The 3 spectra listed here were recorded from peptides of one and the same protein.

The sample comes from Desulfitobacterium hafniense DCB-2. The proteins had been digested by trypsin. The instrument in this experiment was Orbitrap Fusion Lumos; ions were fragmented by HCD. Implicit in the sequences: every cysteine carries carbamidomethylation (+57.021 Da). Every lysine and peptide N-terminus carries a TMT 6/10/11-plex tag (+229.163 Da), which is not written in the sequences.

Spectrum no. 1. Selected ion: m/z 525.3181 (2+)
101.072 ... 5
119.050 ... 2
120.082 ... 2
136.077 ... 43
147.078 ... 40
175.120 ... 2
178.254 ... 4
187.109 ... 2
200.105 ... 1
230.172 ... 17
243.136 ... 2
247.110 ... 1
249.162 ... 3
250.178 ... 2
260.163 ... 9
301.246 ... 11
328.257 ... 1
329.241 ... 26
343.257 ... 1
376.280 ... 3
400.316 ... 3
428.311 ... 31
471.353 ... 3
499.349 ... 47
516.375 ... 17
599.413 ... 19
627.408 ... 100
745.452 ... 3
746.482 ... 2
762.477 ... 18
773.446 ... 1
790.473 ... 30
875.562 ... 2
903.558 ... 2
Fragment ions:
  147.078 y1
  260.163 y2
  329.241 b1
  428.311 b2
  499.349 b3
  627.408 b4
  790.473 b5
  903.558 b6
  243.136 y2-NH3
  773.446 b5-NH3
  301.246 a1
  400.316 a2
  471.353 a3
  599.413 a4
  762.477 a5
  875.562 a6
  200.105 int. AQ
  101.072 imm. Q
  136.077 imm. Y
  230.172 intact tag
Rank 1: VVAQYLQ
Posterior probability: 0.99

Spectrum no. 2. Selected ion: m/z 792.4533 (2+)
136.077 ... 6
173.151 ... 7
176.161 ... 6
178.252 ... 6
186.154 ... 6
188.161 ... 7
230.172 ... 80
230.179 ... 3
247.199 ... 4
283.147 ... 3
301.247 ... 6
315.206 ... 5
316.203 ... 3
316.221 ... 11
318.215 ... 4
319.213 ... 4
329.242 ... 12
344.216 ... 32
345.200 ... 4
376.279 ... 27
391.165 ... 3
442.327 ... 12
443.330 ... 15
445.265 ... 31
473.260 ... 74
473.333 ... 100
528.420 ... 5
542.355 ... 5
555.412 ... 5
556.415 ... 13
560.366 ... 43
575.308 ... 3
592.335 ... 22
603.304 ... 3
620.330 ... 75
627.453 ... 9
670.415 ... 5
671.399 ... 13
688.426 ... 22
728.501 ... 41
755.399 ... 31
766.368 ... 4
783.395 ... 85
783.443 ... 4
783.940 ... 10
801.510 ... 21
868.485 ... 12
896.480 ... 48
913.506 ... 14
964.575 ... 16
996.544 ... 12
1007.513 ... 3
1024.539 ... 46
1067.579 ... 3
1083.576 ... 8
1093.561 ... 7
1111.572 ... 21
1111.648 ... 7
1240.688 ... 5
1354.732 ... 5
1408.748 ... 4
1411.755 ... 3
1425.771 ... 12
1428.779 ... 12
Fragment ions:
  376.279 y1
  473.333 y2
  560.366 y3
  688.426 y4
  801.510 y5
  964.575 y6
  1111.648 y7
  1240.688 y8
  344.216 b1
  473.260 b2
  620.330 b3
  783.395 b4
  896.480 b5
  1024.539 b6
  1111.572 b7
  542.355 y3-H2O
  670.415 y4-H2O
  671.399 y4-NH3
  603.304 b3-NH3
  766.368 b4-NH3
  1007.513 b6-NH3
  1093.561 b7-H2O
  316.221 a1
  445.265 a2
  592.335 a3
  755.399 a4
  868.485 a5
  996.544 a6
  1083.576 a7
  783.443 parent-H2O++
  783.940 parent-NH3++
  136.077 imm. Y
  230.172 intact tag
Rank 1: NEFYLQSPK
Posterior probability: 0.99

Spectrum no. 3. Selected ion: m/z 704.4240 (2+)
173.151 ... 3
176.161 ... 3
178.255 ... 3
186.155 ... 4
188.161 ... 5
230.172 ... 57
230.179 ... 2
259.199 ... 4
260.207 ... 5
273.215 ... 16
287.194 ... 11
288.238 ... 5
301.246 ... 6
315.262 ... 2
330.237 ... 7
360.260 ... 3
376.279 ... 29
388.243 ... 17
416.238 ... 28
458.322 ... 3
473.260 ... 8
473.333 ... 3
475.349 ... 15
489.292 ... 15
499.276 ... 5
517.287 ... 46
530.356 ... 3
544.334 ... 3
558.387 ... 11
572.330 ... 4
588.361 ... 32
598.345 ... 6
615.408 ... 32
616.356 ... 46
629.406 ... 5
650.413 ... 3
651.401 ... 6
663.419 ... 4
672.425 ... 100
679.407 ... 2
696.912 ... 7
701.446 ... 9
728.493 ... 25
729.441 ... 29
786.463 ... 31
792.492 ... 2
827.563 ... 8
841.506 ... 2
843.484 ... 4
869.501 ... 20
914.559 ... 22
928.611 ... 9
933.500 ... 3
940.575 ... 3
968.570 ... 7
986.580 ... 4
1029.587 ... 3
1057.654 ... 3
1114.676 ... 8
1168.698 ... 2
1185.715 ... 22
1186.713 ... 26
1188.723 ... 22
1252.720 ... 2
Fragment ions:
  376.279 y1
  475.349 y2
  679.407 y4
  792.492 y5
  287.194 b1
  416.238 b2
  517.287 b3
  616.356 b4
  729.441 b5
  786.463 b6
  933.500 b7
  458.322 y2-NH3
  558.387 y3-CH4SO
  615.408 y4-CH4SO
  728.493 y5-CH4SO
  827.563 y6-CH4SO
  928.611 y7-CH4SO
  1057.654 y8-CH4SO
  499.276 b3-H2O
  598.345 b4-H2O
  869.501 b7-CH4SO
  968.570 b8-CH4SO
  259.199 a1
  388.243 a2
  489.292 a3
  588.361 a4
  701.446 a5
  672.425 parent-CH4SO++
  230.172 intact tag
Rank 1: GETVLGM(+15.99)VK
Posterior probability: 0.99

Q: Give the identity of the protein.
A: Extracellular solute-binding protein family 5 (Dhaf_3016, B8FZX8).

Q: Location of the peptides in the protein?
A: GETVLGMVK (136-144), VVAQYLQ (404-410), NEFYLQSPK (516-524).

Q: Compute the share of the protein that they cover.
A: Coverage 5% (25/545 residues).